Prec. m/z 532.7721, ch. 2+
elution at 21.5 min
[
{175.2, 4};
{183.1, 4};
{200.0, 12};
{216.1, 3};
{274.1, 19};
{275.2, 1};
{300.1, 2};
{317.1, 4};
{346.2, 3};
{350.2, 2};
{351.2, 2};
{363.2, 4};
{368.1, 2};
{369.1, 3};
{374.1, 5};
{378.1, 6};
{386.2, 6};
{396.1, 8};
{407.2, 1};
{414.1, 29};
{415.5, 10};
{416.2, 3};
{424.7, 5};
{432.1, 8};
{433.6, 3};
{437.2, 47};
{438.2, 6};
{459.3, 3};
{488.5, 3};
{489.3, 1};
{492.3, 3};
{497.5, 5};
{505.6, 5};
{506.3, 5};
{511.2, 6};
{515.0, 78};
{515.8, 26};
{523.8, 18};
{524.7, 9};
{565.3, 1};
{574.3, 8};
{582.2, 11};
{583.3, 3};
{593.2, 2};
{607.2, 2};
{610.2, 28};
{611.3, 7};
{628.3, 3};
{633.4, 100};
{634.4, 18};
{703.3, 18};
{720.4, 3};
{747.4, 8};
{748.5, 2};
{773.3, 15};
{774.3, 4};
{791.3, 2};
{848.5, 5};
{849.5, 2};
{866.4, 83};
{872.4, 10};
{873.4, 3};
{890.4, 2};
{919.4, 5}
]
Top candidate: ESTNPVYVR
Probability: 99%
Also possible: none close
Modifications: none; Precursor mass error: -0.2 ppm; Intensity explained: 50%; Observed mass: 1063.530 Da; Order not fixed by the main ion series: E1-S2, P5-V6
Identified fragments: y1 +R (175.2) | y2 +V (274.1) | y3 +Y (437.2) | y5 +PV (633.4) | y5++ (317.1) | y6 +N (747.4) | y7 +T (848.5) | y7++ (424.7) | b4 (432.1) | b6 +PV (628.3) | b7 +Y (791.3) | b8 +V (890.4) | b2-NH3 (200.0) | b3-H2O (300.1) | b4-H2O (414.1) | b5-H2O (511.2) | b6-H2O (610.2) | b7-H2O (773.3) | b8-H2O (872.4) | parent-H2O++ (523.8) | y3 13C (438.2) | y5 13C (634.4) | y6 13C (748.5) | y7 13C (849.5)

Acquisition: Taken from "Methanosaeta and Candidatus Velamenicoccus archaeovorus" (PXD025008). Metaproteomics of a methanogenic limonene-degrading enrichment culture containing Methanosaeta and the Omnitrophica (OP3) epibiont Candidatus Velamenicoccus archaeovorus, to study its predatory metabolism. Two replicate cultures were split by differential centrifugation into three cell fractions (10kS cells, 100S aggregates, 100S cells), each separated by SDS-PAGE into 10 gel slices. Differential ultracentrifugation (10 000 S and 100 S), protein extraction, SDS-PAGE with 10 slices per lane, in-gel trypsin digestion, C18 ZipTip cleanup, Easy-nLC II nano-HPLC with LTQ Orbitrap Velos MS/MS. The sample: run type: fraction series; organism: Methanosaeta and Candidatus Velamenicoccus archaeovorus (enrichment culture); material: cells; medium: methanogenic medium with limonene as carbon source; fraction: gel slice 01. Enzymatic digestion was performed using trypsin. Acquisition details: instrument LTQ Orbitrap Velos, fragmentation CID. Expect fragment mass errors of up to 0.5 m/z.